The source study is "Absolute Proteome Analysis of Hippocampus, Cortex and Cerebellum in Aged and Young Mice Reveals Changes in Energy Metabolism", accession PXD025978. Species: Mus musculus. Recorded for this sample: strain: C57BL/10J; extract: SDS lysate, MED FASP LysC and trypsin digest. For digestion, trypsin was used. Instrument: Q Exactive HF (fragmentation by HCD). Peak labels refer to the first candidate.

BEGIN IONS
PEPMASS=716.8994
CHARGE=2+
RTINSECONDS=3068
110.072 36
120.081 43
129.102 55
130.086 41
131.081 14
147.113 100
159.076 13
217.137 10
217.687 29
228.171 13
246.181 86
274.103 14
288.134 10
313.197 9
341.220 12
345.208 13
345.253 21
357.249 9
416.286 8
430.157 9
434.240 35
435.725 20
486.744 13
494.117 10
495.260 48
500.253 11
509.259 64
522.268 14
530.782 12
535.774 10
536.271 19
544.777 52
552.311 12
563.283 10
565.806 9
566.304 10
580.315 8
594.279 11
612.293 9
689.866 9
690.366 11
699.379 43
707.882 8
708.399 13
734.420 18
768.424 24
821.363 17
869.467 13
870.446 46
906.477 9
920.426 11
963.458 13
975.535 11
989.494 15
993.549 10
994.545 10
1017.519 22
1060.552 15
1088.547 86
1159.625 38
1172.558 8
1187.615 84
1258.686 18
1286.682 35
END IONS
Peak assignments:
147.113	y1 +K
246.181	y2 +V
345.253	y3 +V
416.286	y4 +A
734.420	y7 +GNF
313.197	b3 +VGR
699.379	b7
870.446	b9 +GN
435.725	b9++
1017.519	b10 +F
509.259	b10++
1088.547	b11 +A
544.777	b11++
1187.615	b12 +V
1286.682	b13 +V
130.086	y1-NH3
228.171	y2-H2O
1258.686	y12-H2O
500.253	b10-H2O++
535.774	b11-H2O++
129.102	a2
1060.552	a11
1159.625	a12
120.081	imm F
Likeliest peptide: VGRTIGDGNFAVVK
Probability: 99%
PTMs: none | Chemical formula: C63H105N19O19 | Theoretical neutral mass: 1431.7834 Da | Explained intensity: 62% | Observed mass: 1431.784 Da